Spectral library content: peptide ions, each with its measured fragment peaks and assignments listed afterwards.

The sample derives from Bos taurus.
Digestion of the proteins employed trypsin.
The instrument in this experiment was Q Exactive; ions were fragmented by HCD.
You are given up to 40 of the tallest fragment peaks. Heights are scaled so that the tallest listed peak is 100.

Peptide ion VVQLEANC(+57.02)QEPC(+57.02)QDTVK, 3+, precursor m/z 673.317
(147.1130,6) [y1];
(171.1492,21) [a2];
(178.0648,3);
(199.1445,14) [b2];
(216.4009,6);
(217.0822,4) [int(DT)];
(228.1342,6) [int(VQ)];
(242.1497,4) [int(QL)];
(258.1127,6);
(289.0968,7) [int(C(+57.02)Q)];
(327.2028,23) [b3];
(347.2293,5) [y3];
(371.1924,4) [int(QLE)];
(403.1360,3);
(418.1398,5) [int(C(+57.02)QE)];
(424.2029,38) [y7^2+];
(440.2881,6) [b4];
(462.2549,5) [y4];
(501.1761,7) [int(PC(+57.02)QD)];
(532.1830,4) [int(NC(+57.02)QE)];
(569.3310,10) [b5];
(584.2134,4);
(590.3186,5) [y5];
(603.2231,5);
(640.3660,7) [b6];
(666.2218,4);
(683.2792,4);
(699.2697,4);
(701.2917,4) [int(PC(+57.02)QDTV)];
(750.3455,8) [y6];
(754.4185,4);
(797.2562,5);
(816.4581,4);
(847.3988,100) [y7];
(914.4409,3) [b8];
(958.4302,7) [y8-H2O];
(969.3118,5);
(976.4410,14) [y8];
(1059.5457,4);
(1087.4800,4) [y9-NH3]
Posterior probability: 99%

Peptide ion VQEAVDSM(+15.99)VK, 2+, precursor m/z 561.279
(141.0658,41);
(147.1129,20) [y1];
(159.0763,57);
(175.1188,16);
(187.0712,55);
(211.1077,46) [b2-NH3];
(216.9647,19);
(228.1341,83) [b2];
(233.0919,33);
(251.1026,37);
(258.1091,20);
(278.1534,16);
(279.0972,28);
(312.1784,26);
(357.1773,17) [b3];
(394.1229,20);
(438.1827,35);
(480.2487,28) [y4];
(498.2424,20);
(502.7399,33) [y9-H2O^2+];
(509.2236,35);
(527.7444,41);
(580.2606,55);
(595.2742,39) [y5];
(648.8082,19);
(694.3428,26) [y6];
(701.3878,22) [y7-CH4SO];
(704.3224,18);
(713.3314,18);
(748.8470,63);
(754.3568,23);
(765.3823,40) [y7];
(778.3218,43);
(830.4253,59) [y8-CH4SO];
(842.3199,40);
(876.4184,18) [y8-H2O];
(893.3473,35);
(894.4240,100) [y8];
(917.4197,47);
(957.3484,40)
Posterior probability: 99%